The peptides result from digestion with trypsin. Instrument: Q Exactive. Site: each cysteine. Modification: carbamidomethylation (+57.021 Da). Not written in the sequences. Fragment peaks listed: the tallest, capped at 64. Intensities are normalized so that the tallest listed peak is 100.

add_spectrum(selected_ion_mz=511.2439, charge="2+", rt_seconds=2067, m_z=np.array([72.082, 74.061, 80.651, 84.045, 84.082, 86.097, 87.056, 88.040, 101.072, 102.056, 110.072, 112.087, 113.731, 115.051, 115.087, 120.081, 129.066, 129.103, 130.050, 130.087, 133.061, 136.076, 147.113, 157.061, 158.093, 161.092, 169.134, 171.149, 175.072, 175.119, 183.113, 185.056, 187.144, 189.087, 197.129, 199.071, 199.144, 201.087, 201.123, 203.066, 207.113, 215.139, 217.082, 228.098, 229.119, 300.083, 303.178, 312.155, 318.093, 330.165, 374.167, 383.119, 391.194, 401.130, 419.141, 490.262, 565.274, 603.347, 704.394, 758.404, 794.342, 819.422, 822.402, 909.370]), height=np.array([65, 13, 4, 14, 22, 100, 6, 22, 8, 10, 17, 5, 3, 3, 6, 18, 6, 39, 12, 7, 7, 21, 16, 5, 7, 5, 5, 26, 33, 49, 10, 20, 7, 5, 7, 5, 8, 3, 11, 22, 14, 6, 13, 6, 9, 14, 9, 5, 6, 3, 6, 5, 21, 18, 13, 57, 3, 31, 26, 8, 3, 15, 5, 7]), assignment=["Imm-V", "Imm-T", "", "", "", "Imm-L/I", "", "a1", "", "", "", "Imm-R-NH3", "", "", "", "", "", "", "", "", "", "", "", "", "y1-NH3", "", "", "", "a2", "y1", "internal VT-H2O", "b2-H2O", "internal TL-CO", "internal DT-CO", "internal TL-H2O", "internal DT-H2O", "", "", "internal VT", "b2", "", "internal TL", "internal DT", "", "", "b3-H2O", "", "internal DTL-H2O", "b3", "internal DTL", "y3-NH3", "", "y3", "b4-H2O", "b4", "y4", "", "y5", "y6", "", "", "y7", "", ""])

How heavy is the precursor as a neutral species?
The calculation (m/z − 1.00728) × 2 returns 1020.473 Da.

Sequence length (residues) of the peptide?
The peptide is 9 residues long.

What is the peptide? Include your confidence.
{"DSDTLVTDR": "99%"}

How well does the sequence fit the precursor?
From the calculated m/z, 511.2435, an error of +0.9 ppm follows.

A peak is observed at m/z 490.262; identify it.
The m/z 490.262 peak is y4, meaning the last 4 residues (VTDR), charge 1+.

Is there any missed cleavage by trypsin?
There are none.